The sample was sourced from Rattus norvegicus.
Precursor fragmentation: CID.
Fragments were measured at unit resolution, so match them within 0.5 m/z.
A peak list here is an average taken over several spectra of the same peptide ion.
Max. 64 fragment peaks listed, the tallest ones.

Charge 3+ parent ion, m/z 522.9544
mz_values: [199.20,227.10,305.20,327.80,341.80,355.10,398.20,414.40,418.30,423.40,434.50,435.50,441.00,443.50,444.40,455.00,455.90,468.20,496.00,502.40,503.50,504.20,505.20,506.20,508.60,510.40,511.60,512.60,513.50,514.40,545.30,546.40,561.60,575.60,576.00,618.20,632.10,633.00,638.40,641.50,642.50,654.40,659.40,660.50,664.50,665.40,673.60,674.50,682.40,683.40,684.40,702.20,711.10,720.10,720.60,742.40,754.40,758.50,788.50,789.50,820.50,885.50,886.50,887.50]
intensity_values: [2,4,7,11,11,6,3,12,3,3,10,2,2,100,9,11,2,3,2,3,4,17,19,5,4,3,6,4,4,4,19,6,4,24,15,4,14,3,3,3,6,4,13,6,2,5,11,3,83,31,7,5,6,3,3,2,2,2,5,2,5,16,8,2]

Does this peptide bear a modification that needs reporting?
Modifications to report: none.

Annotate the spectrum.
y(4) at 418.30 | y(6) +LQ at 659.40 | y(8) +LL at 885.50 | y(8)++ at 443.50 | y(13)++ at 720.10 | b(5) at 545.30 | b(6) +H at 682.40 | b(8)++ +LL at 455.00 | b(10)++ +LQ at 575.60 | y(8)-H2O++ at 434.50 | b(6)++ or y(9)+++ at 341.80 | y(6) isotope at 660.50 | b(6) isotope at 683.40 | y(8) isotope at 886.50

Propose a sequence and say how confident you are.
QAETDHLLLQASLK, almost certain

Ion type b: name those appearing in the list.
b5, b6, b8 and b10.

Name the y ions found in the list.
y4, y6, y8 and y13.

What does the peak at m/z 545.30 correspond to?
The ion observed at m/z 545.30 is b(5). It represents the first 5 residues (QAETD), charge 1+.

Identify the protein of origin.
GRIP and coiled-coil domain-containing protein 2 (Gcc2, D3ZZL9), residues 1228 to 1241.